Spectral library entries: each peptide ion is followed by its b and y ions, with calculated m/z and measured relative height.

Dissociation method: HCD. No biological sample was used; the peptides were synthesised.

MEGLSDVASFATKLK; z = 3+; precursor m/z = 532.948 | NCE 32
147.113   16 (y1)
260.197   15 (y2)
261.090   55 (b2)
280.692   2 (y5^2)
318.112   28 (b3)
354.226   13 (y6^2)
388.292   14 (y3)
397.742   16 (y7^2)
431.196   7 (b4)
433.261   12 (y8^2)
482.795   11 (y9^2)
489.340   32 (y4)
518.228   2 (b5)
540.308   9 (y10^2)
560.377   61 (y5)
583.824   45 (y11^2)
633.255   38 (b6)
640.366   11 (y12^2)
668.877   74 (y13^2)
707.445   45 (y6)
732.323   15 (b7)
733.398   39 (y14^2)
794.477   97 (y7)
803.360   3 (b8)
865.514   100 (y8)
964.583   22 (y9)
1079.609   18 (y10)
1166.642   33 (y11)
1336.747   1 (y13)

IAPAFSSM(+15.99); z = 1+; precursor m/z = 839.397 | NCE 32
166.053   17 (y1)
185.128   4 (b2)
253.085   27 (y2)
282.181   9 (b3)
340.117   20 (y3)
353.218   10 (b4)
487.186   26 (y4)
500.287   8 (b5)
558.223   4 (y5)
587.319   3 (b6)
655.276   100 (y6)
674.351   2 (b7)
726.313   9 (y7)

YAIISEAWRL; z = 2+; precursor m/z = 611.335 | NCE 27
132.102   3 (y1)
235.108   73 (b2)
348.192   44 (b3)
461.276   6 (b4)
474.282   9 (y3)
545.319   14 (y4)
674.362   19 (y5)
761.394   100 (y6)
874.478   75 (y7)
987.562   32 (y8)
1058.599   8 (y9)